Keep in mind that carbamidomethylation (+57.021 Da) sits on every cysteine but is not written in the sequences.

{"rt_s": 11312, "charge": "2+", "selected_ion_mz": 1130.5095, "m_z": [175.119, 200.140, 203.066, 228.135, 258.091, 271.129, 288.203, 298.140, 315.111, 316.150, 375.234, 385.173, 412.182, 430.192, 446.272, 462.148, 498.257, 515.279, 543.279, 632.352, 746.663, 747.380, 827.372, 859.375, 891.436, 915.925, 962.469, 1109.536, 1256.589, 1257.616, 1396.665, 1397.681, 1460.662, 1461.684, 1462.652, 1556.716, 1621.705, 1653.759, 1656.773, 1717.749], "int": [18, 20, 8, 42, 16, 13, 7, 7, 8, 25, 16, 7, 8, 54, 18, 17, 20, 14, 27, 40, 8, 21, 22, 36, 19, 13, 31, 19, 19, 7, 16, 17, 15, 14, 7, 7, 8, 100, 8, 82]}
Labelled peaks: no ion series assigned
Potential peptides: unidentified
Neutral mass: 2259.004 Da

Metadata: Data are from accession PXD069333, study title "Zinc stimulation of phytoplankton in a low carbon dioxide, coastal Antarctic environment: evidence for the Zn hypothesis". The sample: organism: marine phytoplankton community (marine metagenome); material: seawater particulate biomass on GFF filter; setting: coastal Antarctic surface ocean, shipboard incubation. Proteolysis: trypsin. The instrument was Orbitrap Fusion.